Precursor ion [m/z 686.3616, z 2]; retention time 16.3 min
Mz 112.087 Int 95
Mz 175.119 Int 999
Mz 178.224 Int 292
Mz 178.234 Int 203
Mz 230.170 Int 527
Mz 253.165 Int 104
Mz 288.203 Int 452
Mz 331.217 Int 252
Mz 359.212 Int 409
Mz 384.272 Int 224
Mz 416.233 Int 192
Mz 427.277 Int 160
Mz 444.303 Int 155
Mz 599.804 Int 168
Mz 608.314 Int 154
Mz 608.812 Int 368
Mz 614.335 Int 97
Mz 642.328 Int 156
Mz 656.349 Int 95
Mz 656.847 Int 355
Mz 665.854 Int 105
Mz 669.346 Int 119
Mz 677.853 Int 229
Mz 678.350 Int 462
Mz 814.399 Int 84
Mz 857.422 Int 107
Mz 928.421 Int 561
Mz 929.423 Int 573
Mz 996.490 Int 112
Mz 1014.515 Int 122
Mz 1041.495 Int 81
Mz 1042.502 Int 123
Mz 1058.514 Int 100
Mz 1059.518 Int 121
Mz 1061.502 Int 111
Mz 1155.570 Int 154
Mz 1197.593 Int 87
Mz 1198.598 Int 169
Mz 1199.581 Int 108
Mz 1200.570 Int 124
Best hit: [TMT6plex]-EGPEGNDIRR, probability 99%
Modifications: a TMT 6/10/11-plex tag on the N-terminus
Formula: C53[13C]4H95N18[15N]O20
Explained intensity: 52%
Protein: AMP deaminase 2 (Ampd2, Q02356)
Location: 769-778
Protein's organism: Rattus norvegicus
Measured neutral mass: 1370.709 Da
Ions assigned: 175.119 is y1 | 331.217 is y2 | 444.303 is y3 | 359.212 is b1 | 416.233 is b2 | 642.328 is b4 | 928.421 is b7 | 1041.495 is b8 | 427.277 is y3-NH3 | 656.349 is y5-NH3 | 996.490 is y9-NH3 | 614.335 is a4 | 677.853 is precursor-NH3^2 | 112.087 is immonium R-NH3 | 230.170 is whole tag | 929.423 is b7 iso1

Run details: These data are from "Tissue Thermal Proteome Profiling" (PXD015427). The material is from Rattus norvegicus. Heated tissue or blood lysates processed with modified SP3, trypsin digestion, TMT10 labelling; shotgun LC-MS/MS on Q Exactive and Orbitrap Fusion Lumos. Proteins were proteolysed with trypsin. How were the ions fragmented? By HCD.